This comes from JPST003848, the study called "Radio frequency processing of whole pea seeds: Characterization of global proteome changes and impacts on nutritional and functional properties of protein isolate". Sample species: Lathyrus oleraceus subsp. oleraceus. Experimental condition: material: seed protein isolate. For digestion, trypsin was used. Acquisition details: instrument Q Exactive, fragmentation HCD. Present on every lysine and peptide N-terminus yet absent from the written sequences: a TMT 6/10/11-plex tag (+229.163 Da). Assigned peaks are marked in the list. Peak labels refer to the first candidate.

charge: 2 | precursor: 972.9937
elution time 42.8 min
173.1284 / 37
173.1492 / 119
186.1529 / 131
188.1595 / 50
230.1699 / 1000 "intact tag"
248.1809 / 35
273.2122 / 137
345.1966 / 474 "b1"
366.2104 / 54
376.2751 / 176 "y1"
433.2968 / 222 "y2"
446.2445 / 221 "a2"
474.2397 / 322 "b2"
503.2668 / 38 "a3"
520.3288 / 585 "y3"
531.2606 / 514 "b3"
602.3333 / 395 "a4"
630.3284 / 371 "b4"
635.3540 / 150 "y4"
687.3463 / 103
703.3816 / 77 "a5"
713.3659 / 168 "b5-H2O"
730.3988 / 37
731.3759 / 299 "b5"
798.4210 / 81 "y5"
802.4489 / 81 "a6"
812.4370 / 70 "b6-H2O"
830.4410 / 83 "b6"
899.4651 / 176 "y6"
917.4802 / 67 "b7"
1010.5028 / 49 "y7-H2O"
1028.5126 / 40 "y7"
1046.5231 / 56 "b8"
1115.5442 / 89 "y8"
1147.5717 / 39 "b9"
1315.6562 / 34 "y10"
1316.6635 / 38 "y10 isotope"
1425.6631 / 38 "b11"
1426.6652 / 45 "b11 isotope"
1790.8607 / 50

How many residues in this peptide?
Residue count: 14.

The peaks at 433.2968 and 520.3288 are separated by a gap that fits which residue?
The gap comes to 87.0320. The residue that fits is serine (S), residue mass 87.0320.

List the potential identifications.
DEGVTVSETYDSGK
Match probability: 0.99

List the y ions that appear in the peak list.
y1, y2, y3, y4, y5, y6, y7, y8 and y10.

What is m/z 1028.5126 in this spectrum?
The peak at m/z 1028.5126 is assigned to y7, which represents the last 7 residues (ETYDSGK), charge 1+.

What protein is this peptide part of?
SMP domain-containing protein (KIW84_056655, A0A9D4X228, Pisum sativum), residues 83 to 96.

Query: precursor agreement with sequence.
Expected m/z 972.9938; deviation -0.1 ppm.